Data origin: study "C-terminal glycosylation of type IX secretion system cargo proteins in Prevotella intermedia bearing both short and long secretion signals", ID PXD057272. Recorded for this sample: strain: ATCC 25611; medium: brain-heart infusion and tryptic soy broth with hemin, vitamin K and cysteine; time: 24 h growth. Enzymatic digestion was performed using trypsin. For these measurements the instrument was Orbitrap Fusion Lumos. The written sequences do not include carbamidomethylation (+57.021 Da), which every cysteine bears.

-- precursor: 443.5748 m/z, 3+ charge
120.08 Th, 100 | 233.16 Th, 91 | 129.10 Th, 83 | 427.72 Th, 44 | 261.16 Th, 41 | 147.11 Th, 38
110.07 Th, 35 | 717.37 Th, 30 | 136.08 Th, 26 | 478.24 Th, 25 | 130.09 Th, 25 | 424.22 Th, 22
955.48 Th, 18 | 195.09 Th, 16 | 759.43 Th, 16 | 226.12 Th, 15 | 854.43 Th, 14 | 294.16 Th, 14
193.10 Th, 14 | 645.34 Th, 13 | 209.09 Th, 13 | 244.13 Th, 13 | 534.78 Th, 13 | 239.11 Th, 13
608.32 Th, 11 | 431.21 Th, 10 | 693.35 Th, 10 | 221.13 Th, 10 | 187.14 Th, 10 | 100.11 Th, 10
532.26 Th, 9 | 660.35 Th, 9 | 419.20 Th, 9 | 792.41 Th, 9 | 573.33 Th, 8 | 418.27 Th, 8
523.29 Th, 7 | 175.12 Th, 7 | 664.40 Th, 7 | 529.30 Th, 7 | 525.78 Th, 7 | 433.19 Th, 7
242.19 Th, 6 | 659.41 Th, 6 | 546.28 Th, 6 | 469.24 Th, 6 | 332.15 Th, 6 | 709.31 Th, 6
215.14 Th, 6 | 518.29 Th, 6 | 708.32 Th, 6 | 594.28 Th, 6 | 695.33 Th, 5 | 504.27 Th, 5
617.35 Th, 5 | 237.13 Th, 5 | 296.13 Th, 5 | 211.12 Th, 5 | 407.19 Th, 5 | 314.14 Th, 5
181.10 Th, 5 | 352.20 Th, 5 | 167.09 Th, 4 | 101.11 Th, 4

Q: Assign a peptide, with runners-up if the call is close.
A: LFLTHGHVYNK (firm)

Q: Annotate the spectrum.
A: 101.11 is imm(K), 110.07 is imm(H), 120.08 is imm(F), 129.10 is y1-H2O, 130.09 is y1-NH3, 136.08 is imm(Y), 147.11 is y1, 167.09 is int(HG-CO), 187.14 is int(LT-CO), 195.09 is int(HG), 211.12 is int(TH-CO), 215.14 is int(LT), 233.16 is a2, 237.13 is int(HV), 239.11 is int(TH), 244.13 is y2-NH3, 261.16 is b2, 294.16 is int(GHV), 296.13 is int(THG), 332.15 is int(HGH), 352.20 is int(LTH), 407.19 is y3-NH3, 419.20 is y7-NH3++, 424.22 is y3, 427.72 is y7++, 431.21 is int(HGHV), 433.19 is int(THGH), 469.24 is y8-H2O++, 478.24 is y8++, 523.29 is y4, 525.78 is b9-H2O++, 534.78 is b9++, 608.32 is y10++, 660.35 is y5, 717.37 is y6, 854.43 is y7, 955.48 is y8